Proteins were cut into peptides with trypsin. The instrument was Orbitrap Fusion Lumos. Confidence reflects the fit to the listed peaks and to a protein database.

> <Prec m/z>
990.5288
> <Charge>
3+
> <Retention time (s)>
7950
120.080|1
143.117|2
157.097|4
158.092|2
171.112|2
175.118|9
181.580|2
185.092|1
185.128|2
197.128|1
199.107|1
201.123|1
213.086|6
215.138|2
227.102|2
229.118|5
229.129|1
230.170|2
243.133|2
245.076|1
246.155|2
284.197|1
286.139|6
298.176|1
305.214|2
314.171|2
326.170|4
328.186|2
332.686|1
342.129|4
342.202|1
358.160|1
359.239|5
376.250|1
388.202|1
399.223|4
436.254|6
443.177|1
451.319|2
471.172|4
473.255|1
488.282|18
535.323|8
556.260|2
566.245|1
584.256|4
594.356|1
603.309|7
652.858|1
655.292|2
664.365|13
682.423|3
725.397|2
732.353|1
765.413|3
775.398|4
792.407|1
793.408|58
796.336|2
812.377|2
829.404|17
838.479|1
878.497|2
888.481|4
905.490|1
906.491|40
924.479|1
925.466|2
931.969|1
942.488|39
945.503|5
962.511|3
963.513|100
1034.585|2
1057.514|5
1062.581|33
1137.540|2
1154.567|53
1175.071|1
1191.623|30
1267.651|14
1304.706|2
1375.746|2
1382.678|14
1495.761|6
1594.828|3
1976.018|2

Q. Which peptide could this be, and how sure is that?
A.
* [+304.2071]-MVEEIGVELAVLDLPDLPEDELAR (confidence 99%)

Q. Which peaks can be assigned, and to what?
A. IG-CO internal at 143.117, GV internal at 157.097, y_1-NH3 at 158.092, IG internal at 171.112, y_1 at 175.118, PD-CO internal at 185.092, LA internal at 185.128, PE-CO internal at 199.107, VE-CO internal at 201.123, PD internal at 213.086, EI-CO internal at 215.138, PE internal at 227.102, VE internal at 229.118, y_2-NH3 at 229.129, EI internal at 243.133, ED internal at 245.076, y_2 at 246.155, LAV internal at 284.197, GVE internal at 286.139, tag ion at 305.214, ELA internal at 314.171, DLP internal at 326.170, VLD internal at 328.186, PED internal at 342.129, VEL internal at 342.202, VEE internal at 358.160, y_3 at 359.239, EIGV internal at 399.223, b_1 at 436.254, PEDE internal at 471.172, y_4 at 488.282, b_2 at 535.323, PEDEL internal at 584.256, y_5 at 603.309, PEDELA internal at 655.292, b_3 at 664.365, y_6 at 732.353, a_4 at 765.413, b_4-H2O at 775.398, b_4 at 793.408, y_7-NH3 at 812.377, y_7 at 829.404, a_5 at 878.497, b_5-H2O at 888.481, b_5 at 906.491, y_8-H2O at 924.479, y_8-NH3 at 925.466, y_8 at 942.488, b_6-H2O at 945.503, b_6 at 963.513, a_7 at 1034.585, y_9 at 1057.514, b_7 at 1062.581, y_10-NH3 at 1137.540, y_10 at 1154.567, b_8 at 1191.623, y_11 at 1267.651, b_9 at 1304.706, b_10 at 1375.746, y_12 at 1382.678, y_13 at 1495.761, y_14 at 1594.828
Another precursor seems to contribute: [+304.2071]-AFAMIIDK[+304.2071]LEEDISSSMTNSTAASRPPVTLR/4 at m/z 990.78, with b_3 at 594.356, y_6 at 682.423, b_4 at 725.397, b_5 at 838.479, y_19 at 1976.018